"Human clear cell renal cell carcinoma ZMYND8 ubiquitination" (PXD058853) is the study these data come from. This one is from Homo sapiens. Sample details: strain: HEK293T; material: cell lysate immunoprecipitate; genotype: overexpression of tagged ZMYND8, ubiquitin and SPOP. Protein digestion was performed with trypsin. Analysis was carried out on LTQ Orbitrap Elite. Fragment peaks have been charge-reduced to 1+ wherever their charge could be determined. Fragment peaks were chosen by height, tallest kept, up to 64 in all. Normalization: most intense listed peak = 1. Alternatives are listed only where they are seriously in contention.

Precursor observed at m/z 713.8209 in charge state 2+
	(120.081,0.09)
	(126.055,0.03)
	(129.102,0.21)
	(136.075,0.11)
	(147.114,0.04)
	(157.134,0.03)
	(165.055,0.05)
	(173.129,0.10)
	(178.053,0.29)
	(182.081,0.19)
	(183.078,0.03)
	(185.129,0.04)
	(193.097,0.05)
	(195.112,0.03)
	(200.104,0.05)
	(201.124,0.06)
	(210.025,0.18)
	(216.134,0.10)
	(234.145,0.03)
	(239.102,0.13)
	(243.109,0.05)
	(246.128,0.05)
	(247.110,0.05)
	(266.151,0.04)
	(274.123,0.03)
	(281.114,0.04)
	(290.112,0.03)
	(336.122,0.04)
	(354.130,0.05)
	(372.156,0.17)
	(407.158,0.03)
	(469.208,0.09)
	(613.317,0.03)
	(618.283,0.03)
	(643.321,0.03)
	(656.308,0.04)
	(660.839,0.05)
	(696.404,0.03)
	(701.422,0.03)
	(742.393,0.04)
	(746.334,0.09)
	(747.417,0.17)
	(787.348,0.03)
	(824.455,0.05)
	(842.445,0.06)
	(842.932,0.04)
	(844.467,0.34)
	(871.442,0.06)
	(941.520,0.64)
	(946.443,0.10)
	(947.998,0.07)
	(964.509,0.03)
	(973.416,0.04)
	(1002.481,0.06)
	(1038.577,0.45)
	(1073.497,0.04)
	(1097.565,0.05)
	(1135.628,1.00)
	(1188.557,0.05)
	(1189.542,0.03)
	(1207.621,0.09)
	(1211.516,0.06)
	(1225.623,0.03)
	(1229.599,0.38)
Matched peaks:
182.08: y_1 +Y
239.10: y_2 +G
354.13: y_3 +D
1211.52: y_12
216.13: b_2 +SK
643.32: b_7
742.39: b_8 +V
871.44: b_9 +E
1002.48: b_10 +M
1073.50: b_11 +A
1188.56: b_12 +D
336.12: y_3-H2O
407.16: y_4-H2O
136.08: imm Y
Proposed sequence: SKPGAAMVEMADGY - high, 90%
Mods: none | Chemical formula: C60H95N15O21S2 | Calculated mass: 1425.6268 Da | Cleavages seen: 8 of 13 | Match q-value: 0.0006